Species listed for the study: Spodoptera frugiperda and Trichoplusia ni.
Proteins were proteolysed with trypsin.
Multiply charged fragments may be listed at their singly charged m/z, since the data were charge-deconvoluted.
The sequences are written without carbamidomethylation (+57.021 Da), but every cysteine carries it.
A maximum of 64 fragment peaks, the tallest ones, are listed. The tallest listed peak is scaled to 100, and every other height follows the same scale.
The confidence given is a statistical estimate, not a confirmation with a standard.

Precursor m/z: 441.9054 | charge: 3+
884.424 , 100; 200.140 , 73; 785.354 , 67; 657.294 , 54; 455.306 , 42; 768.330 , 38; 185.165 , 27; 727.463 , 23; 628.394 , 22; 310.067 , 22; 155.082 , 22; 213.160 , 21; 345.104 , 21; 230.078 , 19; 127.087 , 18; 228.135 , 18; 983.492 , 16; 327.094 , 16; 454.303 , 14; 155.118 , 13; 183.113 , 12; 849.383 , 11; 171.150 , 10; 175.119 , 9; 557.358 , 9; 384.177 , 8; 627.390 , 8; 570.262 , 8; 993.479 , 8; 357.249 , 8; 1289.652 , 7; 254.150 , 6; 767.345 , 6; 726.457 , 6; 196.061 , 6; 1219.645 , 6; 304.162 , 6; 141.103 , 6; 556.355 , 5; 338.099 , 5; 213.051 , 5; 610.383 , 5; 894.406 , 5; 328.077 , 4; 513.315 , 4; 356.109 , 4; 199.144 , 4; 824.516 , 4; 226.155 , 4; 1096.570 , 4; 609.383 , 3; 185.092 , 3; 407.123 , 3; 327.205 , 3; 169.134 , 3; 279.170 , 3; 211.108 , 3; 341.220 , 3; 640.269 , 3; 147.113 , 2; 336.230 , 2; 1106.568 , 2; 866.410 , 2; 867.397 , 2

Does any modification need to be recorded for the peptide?
None.

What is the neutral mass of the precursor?
By the relation M = (m/z − 1.00728) × 3, M is 1322.694 Da.

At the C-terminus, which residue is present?
Arginine [R].

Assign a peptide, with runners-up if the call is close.
NILVVQSEHER
Confidence in the match: 99%

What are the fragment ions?
- 884.42: y7
- 200.14: a2
- 785.35: y6
- 657.29: y5
- 768.33: y6-NH3
- 185.17: int(LV-CO)
- 213.16: int(LV)
- 228.14: b2
- 983.49: y8
- 171.15: int(VV-CO)
- 175.12: y1
- 384.18: y6-H2O^2+
- 570.26: y4
- 767.35: y6-H2O
- 304.16: y2
- 199.14: int(VV)
- 1096.57: y9
- 327.21: int(VVQ)
- 211.11: b2-NH3
- 341.22: b3
- 640.27: y5-NH3
- 866.41: y7-H2O
- 867.40: y7-NH3